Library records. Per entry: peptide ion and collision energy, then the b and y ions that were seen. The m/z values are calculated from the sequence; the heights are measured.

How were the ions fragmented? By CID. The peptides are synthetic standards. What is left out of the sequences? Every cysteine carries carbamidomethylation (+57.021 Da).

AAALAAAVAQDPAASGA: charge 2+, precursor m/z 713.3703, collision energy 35
214.119 1 b3
234.108 4 y3
305.146 2 y4
327.203 15 b4
398.240 2 b5
469.277 10 b6
473.235 7 y6
540.314 27 b7
588.262 29 y7
639.382 100 b8
787.358 74 y9
838.478 25 b10
886.427 24 y10
953.505 8 b11
957.464 14 y11
1028.501 4 y12
1099.538 3 y13
1121.595 4 b13
1192.632 6 b14

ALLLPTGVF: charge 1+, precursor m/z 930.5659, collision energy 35
298.213 2 b3
411.297 3 b4
520.277 100 y5
609.397 3 b6
633.361 23 y6
666.419 8 b7
746.445 7 y7
765.487 86 b8

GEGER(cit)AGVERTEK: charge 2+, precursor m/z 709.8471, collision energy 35
244.093 2 b3
276.155 3 y2
301.132 4 b6 2+
373.135 24 b4
377.203 15 y3
379.177 1 b8 2+
381.211 1 y6 2+
409.722 1 y7 2+
443.699 2 b9 2+
445.241 8 y8 2+
521.749 2 b10 2+
523.783 13 y9 2+
530.221 3 b5
533.304 31 y4
572.273 6 b11 2+
588.304 5 y10 2+
601.258 7 b6
616.815 84 y11 2+
636.794 8 b12 2+
658.279 5 b7
662.347 41 y5
681.336 19 y12 2+
757.348 2 b8
761.415 16 y6
818.437 69 y7
886.390 10 b9
889.474 100 y8
1042.491 5 b10
1046.559 7 y9
1143.539 8 b11
1175.601 2 y10
1232.623 1 y11
1272.582 18 b12

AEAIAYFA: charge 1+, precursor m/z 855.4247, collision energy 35
272.124 2 b3
385.208 2 b4
456.245 8 b5
471.224 4 y4
584.308 4 y5
619.309 59 b6
655.345 4 y6
766.377 100 b7
784.388 1 y7